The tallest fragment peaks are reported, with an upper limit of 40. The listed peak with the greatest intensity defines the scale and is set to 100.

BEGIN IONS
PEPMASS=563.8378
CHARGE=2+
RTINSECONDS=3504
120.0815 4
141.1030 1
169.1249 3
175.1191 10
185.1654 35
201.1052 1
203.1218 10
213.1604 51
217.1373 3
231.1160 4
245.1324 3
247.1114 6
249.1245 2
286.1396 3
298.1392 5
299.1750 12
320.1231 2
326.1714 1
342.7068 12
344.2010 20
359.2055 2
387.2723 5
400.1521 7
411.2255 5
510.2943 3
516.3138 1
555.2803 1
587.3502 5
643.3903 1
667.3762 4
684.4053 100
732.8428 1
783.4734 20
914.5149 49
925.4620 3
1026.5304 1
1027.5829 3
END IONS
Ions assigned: y1 (175.12), a2 (185.17), MV-CO internal (203.12), b2 (213.16), LM-CO internal (217.14), MV internal (231.12), LM internal (245.13), PAE internal (298.14), y6²⁺ (342.71), b3 (344.20), y3 (387.27), PAEL internal (411.23), PAELV internal (510.29), y4 (516.31), y5 (587.35), y6-NH3 (667.38), y6 (684.41), y7 (783.47), y8 (914.51)
Possible identities:
* VLMVPAELVR, 0.99
Chemical formula: C51H91N13O13S | Calculated mass: 1125.6580 Da | Intensity explained: 86% | Cleavages seen: 7 of 9 | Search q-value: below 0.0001 | Protein's organism: Brucella abortus | Precursor neutral mass: 1125.661 Da | Order not fixed by the main ion series: V1-L2, L8-V9

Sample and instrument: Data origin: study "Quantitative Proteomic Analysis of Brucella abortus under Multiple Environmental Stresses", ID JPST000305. Species of origin: Brucella abortus. Experimental condition: strain: 104-M; material: cells. Digestion: trypsin. Measured on Q Exactive.